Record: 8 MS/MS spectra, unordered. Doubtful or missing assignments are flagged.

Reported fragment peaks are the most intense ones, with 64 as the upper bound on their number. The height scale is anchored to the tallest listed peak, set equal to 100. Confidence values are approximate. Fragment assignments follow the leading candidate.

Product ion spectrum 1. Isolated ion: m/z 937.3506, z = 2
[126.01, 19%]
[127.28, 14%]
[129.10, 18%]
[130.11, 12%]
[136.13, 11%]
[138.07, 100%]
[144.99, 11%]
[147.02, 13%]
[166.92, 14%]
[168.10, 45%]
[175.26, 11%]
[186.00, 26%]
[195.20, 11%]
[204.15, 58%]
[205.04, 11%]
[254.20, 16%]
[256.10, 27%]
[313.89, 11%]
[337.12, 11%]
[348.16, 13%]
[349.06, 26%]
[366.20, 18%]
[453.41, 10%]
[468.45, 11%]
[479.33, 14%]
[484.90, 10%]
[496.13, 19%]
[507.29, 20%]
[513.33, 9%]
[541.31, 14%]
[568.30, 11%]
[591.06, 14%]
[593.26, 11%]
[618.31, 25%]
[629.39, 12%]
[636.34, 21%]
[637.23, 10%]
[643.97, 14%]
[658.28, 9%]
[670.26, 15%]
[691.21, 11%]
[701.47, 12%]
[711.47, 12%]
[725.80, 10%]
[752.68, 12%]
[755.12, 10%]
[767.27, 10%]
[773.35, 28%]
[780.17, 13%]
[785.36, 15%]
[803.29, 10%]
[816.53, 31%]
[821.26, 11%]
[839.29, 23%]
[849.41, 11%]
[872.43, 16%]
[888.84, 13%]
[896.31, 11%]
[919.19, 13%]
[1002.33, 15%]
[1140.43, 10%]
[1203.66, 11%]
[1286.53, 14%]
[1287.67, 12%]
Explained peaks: {"y1": 147.02, "y3": 349.06, "y5": 507.29, "y6": 636.34, "y7": 773.35, "y8": 872.43, "y11": 1203.66, "b2": 144.99, "b9": 1002.33, "y1-H2O": 129.10, "y6-H2O": 618.31, "y12-H3PO4": 1286.53, "y12-H3PO4++": 643.97, "y13-H3PO4++": 701.47, "y15-H3PO4++": 816.53, "b3-H2O": 256.10, "b11-H3PO4": 1140.43, "y6 M+1": 637.23, "y12-H3PO4 M+1": 1287.67}
Peptide call: GSETDT[Phospho]DSEVHESASDK
Estimated probability: 50%
Other contenders: GSETDTDS[Phospho]EVHESASDK - 40%
The site of the modification is ambiguous.
Measured neutral mass: 1872.687 Da

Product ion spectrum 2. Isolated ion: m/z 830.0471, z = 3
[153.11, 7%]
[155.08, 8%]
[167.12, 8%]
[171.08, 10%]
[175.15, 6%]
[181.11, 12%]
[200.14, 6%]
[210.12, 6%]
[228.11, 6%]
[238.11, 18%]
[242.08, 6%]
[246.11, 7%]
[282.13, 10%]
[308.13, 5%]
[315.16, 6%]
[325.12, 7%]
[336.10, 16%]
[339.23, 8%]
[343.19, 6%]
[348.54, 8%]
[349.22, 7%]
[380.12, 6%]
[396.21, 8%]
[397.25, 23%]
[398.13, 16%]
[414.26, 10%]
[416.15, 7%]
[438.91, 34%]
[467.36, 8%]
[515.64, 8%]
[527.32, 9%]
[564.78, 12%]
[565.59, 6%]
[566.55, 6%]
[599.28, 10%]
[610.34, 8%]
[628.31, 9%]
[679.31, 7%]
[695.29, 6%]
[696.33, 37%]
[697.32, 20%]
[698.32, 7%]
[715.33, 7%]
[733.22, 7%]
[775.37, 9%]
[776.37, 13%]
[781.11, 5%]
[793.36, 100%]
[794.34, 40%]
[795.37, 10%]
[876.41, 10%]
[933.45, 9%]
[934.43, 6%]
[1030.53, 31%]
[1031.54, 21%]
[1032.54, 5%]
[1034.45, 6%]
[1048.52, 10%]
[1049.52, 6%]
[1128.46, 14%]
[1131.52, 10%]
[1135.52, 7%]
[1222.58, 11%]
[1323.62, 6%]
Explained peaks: {"y1": 175.15, "y3": 349.22, "y5": 599.28, "y6": 696.33, "y7": 793.36, "y7++": 397.25, "y10": 1128.46, "b3": 246.11, "b4++": 167.12, "b8": 733.22, "y6-NH3": 679.31, "y7-H2O": 775.37, "y7-NH3": 776.37, "y8-H3PO4": 876.41, "y8-H3PO4++": 438.91, "y9-H3PO4": 933.45, "y9-H3PO4++": 467.36, "y10-H3PO4": 1030.53, "y11-H3PO4": 1131.52, "y16-H3PO4++": 781.11, "b3-H2O": 228.11, "b4-H2O": 315.16, "b5-H2O": 416.15, "b8-H2O": 715.33, "y10++ or b13-H2O++": 564.78, "y6 M+1": 697.32, "y7 M+1": 794.34, "y9-H3PO4 M+1": 934.43}
Peptide call: SGTSTPTTPGSTAITPGT[Phospho]PPSYSSR
Estimated probability: 90%
Bonds covered: 9 of 24 | Measured neutral mass: 2487.119 Da

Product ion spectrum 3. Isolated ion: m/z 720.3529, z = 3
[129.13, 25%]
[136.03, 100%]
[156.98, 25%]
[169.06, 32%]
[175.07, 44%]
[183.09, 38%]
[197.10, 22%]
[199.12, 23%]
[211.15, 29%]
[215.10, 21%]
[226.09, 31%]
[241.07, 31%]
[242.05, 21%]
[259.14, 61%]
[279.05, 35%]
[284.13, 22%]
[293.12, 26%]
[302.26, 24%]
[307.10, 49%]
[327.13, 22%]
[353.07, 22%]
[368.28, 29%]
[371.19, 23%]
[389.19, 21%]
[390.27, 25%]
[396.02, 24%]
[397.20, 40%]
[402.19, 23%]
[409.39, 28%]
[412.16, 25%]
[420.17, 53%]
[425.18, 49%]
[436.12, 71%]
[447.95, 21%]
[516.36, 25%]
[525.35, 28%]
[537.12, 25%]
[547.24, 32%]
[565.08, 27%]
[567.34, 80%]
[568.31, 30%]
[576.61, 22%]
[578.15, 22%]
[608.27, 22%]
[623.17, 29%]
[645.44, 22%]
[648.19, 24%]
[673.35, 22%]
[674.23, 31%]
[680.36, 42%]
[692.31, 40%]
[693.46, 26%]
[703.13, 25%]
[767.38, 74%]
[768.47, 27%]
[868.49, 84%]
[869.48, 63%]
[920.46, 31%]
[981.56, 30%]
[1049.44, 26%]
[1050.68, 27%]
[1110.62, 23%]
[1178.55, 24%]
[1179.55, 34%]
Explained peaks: {"y1": 175.07, "y4": 420.17, "y5": 567.34, "y5++": 284.13, "y6": 680.36, "y7": 767.38, "y8": 868.49, "y9": 981.56, "y10": 1110.62, "b3": 425.18, "b5": 623.17, "b8": 920.46, "b9": 1049.44, "b10": 1178.55, "y2-NH3": 215.10, "y4-H2O": 402.19, "b3-H3PO4": 327.13, "b6-H2O": 692.31, "b9-H2O++": 516.36, "b12-H3PO4++": 648.19, "a3": 397.20, "b5-H3PO4 or b9++": 525.35, "y5 M+1": 568.31, "y7 M+1": 768.47}
Peptide call: SRT[Phospho]PTSPLEELTSLFTSGR
Estimated probability: 70%
Other contenders: S[Phospho]RTPTSPLEELTSLFTSGR - 20%; SRTPTS[Phospho]PLEELTSLFTSGR - 5%
The site of the modification is ambiguous.
Measured neutral mass: 2158.037 Da

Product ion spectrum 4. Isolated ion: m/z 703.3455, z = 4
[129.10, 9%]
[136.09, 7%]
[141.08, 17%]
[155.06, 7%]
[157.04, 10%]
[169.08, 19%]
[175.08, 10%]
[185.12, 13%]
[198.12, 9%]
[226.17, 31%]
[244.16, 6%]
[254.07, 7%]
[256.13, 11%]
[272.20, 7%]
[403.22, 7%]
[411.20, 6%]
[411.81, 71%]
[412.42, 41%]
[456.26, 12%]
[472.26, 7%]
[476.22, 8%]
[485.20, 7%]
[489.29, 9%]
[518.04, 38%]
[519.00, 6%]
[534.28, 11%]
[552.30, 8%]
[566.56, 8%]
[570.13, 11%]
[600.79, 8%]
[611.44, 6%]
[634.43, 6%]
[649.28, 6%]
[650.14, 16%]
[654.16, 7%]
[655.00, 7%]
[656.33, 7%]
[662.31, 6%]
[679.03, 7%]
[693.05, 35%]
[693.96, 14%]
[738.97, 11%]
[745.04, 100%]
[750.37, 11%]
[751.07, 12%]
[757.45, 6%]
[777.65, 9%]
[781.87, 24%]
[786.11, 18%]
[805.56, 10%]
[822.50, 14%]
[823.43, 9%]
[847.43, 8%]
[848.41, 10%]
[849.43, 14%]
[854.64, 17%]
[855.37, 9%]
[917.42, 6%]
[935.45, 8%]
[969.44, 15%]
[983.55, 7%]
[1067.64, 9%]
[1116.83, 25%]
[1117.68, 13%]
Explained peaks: {"y1": 175.08, "y4": 456.26, "y7": 822.50, "y7++": 411.81, "y9++": 518.04, "y22+++": 777.65, "b2": 169.08, "b3": 256.13, "y1-H2O": 157.04, "y2-H2O": 244.16, "y10-H3PO4++": 552.30, "y11-H3PO4++": 600.79, "y12-H3PO4++": 649.28, "y13-H3PO4++": 693.05, "y14-H3PO4++": 750.37, "y16-H3PO4++": 854.64, "a2": 141.08, "y21+++ or y22-H3PO4+++": 745.04, "y15-H3PO4++ or b23+++": 786.11, "y22-H3PO4++ or y21++": 1116.83, "y7 M+1": 823.43}
Peptide call: APSPQPGLGSIHADSPPS[Phospho]PDPIRPPSR
Estimated probability: 99%
Bonds covered: 7 of 26 | Measured neutral mass: 2809.353 Da

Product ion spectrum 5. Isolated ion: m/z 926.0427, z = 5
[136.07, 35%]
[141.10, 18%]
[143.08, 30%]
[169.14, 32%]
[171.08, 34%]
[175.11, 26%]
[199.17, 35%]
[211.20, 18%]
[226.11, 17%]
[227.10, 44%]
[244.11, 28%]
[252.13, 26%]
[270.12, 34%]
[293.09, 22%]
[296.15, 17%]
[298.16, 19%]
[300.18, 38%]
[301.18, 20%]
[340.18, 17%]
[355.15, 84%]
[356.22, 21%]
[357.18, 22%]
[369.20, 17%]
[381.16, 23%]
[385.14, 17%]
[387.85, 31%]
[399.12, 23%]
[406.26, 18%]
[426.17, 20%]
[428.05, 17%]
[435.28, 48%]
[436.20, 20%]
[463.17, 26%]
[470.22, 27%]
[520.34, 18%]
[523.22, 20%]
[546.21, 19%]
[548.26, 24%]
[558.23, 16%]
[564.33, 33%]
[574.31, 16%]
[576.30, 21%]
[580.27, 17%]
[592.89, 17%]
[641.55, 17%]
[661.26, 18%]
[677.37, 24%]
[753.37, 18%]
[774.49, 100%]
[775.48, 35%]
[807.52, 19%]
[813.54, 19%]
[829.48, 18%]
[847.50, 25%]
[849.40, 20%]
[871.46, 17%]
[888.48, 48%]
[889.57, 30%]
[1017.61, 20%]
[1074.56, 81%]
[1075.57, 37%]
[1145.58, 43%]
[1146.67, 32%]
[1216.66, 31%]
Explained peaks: no ion series assigned
Peptide call: none found
Measured neutral mass: 4625.177 Da

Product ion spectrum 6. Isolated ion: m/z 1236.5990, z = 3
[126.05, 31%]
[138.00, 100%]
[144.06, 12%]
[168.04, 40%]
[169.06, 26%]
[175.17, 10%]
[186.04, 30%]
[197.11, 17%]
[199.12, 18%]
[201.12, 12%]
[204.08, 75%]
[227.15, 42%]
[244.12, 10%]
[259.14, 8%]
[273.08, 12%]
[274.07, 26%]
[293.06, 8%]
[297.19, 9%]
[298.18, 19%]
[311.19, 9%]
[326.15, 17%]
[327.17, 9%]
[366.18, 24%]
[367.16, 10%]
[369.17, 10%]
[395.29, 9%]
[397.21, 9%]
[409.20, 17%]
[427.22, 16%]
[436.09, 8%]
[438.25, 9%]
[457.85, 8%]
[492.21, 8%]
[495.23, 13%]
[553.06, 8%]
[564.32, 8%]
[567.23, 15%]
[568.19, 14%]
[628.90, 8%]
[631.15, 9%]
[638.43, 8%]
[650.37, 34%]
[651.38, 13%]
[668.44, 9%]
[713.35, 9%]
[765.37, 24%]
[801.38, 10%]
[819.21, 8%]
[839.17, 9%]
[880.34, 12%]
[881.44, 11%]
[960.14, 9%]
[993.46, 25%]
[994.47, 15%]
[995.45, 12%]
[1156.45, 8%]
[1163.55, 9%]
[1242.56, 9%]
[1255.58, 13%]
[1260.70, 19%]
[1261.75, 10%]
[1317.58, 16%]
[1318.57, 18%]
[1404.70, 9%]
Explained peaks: no ion series assigned
Peptide call: no reliable match
Measured neutral mass: 3706.775 Da

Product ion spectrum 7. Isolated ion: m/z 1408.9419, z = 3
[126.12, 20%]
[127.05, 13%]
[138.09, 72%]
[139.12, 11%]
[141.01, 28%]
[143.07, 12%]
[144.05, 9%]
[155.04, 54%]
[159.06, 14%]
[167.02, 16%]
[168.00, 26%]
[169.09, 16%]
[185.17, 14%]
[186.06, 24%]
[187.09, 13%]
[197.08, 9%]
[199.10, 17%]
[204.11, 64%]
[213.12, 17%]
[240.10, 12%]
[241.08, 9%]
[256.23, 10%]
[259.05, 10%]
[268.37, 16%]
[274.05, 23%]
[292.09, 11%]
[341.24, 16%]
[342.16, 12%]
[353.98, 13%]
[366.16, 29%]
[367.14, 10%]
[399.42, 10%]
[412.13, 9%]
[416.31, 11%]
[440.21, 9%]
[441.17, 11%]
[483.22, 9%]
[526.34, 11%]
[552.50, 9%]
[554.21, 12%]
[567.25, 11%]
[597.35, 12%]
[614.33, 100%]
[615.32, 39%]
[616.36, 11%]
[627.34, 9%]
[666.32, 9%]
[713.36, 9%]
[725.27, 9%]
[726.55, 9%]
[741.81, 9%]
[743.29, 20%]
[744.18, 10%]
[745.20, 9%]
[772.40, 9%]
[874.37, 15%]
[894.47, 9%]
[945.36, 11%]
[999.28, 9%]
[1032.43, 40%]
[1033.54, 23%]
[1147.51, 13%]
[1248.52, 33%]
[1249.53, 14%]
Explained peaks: no ion series assigned
Peptide call: not identified
Measured neutral mass: 4223.804 Da

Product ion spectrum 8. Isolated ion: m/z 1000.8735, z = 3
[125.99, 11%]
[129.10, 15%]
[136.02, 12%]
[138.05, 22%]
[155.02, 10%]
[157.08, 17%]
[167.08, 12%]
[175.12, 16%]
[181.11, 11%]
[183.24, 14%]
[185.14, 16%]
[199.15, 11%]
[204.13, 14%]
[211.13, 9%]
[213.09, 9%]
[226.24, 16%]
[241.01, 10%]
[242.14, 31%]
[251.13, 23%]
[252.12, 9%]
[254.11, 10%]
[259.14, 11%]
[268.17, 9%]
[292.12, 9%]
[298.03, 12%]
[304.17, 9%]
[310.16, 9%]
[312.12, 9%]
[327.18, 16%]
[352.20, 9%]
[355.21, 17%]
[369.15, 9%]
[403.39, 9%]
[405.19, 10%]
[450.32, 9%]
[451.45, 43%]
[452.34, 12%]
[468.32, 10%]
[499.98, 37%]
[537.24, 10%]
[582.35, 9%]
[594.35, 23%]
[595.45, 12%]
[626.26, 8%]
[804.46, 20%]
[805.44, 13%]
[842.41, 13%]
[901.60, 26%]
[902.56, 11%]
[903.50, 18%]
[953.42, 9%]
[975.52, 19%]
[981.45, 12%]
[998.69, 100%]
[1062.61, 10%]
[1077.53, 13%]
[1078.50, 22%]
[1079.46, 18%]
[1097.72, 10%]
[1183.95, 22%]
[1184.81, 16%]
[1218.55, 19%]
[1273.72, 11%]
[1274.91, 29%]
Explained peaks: no ion series assigned
Peptide call: no confident match
Measured neutral mass: 2999.599 Da

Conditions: The sample under study is from Mus musculus. The instrument used was Orbitrap Fusion Lumos. The fragment scans are low resolution (about ±0.5 m/z).